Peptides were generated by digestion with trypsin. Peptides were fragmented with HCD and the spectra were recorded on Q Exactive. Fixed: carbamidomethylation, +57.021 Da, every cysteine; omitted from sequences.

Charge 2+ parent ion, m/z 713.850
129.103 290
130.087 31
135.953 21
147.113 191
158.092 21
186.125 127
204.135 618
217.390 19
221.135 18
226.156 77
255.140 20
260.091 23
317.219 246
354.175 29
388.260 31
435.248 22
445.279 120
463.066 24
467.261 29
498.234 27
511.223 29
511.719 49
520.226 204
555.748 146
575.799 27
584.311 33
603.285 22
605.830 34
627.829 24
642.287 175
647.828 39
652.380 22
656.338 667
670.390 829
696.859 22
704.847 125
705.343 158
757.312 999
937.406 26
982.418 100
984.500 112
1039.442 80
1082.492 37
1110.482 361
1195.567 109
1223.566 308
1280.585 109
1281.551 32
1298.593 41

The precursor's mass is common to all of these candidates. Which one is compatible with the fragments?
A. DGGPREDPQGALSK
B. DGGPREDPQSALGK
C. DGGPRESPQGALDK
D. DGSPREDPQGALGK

DGSPREDPQGALGK, labeled D. Ion types: b and y; matched: 4 for A, 12 for B, 4 for C and 19 for D.

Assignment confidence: near certain
Marked peaks: 129.103 = y1-H2O | 130.087 = y1-NH3 | 147.113 = y1 | 186.125 = y2-H2O | 204.135 = y2 | 260.091 = b3 | 317.219 = y3 | 388.260 = y4 | 445.279 = y5 | 467.261 = internal PQGAL | 498.234 = internal PRED | 511.223 = b10-H2O²⁺ | 511.719 = b10-NH3²⁺ | 520.226 = b10²⁺ | 555.748 = b11²⁺ | 575.799 = y11-NH3²⁺ | 584.311 = y11²⁺ | 603.285 = b12-H2O²⁺ | 627.829 = y12²⁺ | 642.287 = b6 | 647.828 = y13-NH3²⁺ | 656.338 = y13²⁺ | 670.390 = y7 | 704.847 = precursor-H2O²⁺ | 705.343 = precursor-NH3²⁺ | 757.312 = b7 | 982.418 = b9 | 1039.442 = b10 | 1082.492 = a11 | 1110.482 = b11 | 1195.567 = a12 | 1223.566 = b12 | 1280.585 = b13